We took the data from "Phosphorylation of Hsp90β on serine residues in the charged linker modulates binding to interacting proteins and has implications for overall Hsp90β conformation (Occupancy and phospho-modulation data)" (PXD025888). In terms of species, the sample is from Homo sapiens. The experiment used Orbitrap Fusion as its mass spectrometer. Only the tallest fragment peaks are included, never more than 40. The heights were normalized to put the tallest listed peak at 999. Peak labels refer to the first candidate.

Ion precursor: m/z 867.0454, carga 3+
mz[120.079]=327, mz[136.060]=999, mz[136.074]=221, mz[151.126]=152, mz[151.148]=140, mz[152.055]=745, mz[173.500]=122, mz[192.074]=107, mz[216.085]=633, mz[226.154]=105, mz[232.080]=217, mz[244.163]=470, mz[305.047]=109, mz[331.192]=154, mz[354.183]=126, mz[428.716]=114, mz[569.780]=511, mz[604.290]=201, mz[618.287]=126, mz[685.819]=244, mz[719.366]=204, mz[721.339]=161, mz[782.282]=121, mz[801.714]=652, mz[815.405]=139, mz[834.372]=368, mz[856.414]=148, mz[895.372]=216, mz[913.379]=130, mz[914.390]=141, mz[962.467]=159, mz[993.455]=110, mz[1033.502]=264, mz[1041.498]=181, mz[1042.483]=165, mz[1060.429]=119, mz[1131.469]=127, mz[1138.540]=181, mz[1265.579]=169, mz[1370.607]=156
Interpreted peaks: nothing assigned
Call: not identified